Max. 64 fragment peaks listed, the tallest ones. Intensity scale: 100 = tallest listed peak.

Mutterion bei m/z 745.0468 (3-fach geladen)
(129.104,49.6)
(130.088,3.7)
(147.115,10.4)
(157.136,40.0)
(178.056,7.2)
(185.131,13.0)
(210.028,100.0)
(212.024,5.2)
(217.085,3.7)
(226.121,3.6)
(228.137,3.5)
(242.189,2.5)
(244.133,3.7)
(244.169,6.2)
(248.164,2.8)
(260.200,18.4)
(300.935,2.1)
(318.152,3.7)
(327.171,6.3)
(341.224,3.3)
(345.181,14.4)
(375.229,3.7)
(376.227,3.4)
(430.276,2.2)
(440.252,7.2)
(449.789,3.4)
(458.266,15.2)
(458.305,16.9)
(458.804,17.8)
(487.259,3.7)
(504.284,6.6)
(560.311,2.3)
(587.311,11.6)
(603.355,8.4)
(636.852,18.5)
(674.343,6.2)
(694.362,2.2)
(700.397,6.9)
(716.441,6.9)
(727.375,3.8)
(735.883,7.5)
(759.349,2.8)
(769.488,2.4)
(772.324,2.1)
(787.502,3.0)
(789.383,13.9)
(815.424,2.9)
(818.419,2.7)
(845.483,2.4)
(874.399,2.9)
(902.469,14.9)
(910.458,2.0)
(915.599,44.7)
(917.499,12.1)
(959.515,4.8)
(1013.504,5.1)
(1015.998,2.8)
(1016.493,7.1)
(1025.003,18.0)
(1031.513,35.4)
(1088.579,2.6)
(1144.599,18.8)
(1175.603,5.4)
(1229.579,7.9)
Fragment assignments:
- y1, 147.115
- y2, 248.164
- y3, 376.227
- y4, 504.284
- y5, 603.355
- y6, 716.441
- y7, 845.483
- y9, 1088.579
- y10, 1175.603
- y19++, 1025.003
- b2, 185.131
- b15++, 759.349
- y1-H2O, 129.104
- y1-NH3, 130.088
- y4-NH3, 487.259
- y4-NH3++, 244.133
- y19-H2O++, 1015.998
- y19-NH3++, 1016.493
- a2, 157.136
- int IGG, 228.137
- int LVQ, 341.224
Call: AIGGDTSKDNVSENELVQQTK
Certainty: 99%
Also possible: none close
Chemical formula: C91H153N27O38
Calculated mass: 2232.0870 Da
Error: +14.1 ppm
Explained intensity: 30%
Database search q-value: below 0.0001
Residues the ladder does not order: A1-I2, G3-V11, E13-N14
Probable second peptide in the scan: TDKIEIDNNADLK, 2+, precursor 744.89. Ions: b2 217.085, y2 260.200, b3 345.181, y3 375.229, b4 458.266, y5 560.311, b5 587.311, b6 700.397, y7 789.383, b7 815.424, y8 902.469, y9 1031.513, y10 1144.599, b11 1229.579

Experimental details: Experimental condition: material: bacterial cells; medium: meat simulation medium; time: exponential growth phase. Peptides were produced with trypsin as the protease. Precursors were fragmented using HCD; instrument: Q Exactive HF-X.